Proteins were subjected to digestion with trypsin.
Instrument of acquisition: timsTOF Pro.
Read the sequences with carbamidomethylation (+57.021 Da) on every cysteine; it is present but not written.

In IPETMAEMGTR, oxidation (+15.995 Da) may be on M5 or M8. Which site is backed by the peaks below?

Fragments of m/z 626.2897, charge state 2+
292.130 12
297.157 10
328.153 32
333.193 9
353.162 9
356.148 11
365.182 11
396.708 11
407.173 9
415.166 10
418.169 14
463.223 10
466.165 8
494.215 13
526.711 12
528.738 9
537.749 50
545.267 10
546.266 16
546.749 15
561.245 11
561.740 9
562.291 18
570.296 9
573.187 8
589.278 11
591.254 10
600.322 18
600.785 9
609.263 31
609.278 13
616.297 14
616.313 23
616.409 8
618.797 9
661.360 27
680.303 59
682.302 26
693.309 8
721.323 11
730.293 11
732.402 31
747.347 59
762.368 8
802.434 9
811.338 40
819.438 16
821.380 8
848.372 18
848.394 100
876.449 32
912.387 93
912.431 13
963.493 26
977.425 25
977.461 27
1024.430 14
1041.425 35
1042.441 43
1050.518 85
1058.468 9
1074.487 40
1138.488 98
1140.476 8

Ion evidence (y5 at 609.263 and y6 at 680.303) fits M8, not M5. The site is M8, that is, IPETMAEM[+15.9949]GTR.

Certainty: firm
Assignments:
- y3, 333.193
- y5-64, 545.267
- y5-18, 591.254
- y5, 609.263
- y6, 680.303
- y7-64, 747.347
- y7, 811.338
- y8-64, 848.394
- y8, 912.387
- y9-64, 977.425
- y9, 1041.425
- y10-64, 1074.487
- y10, 1138.488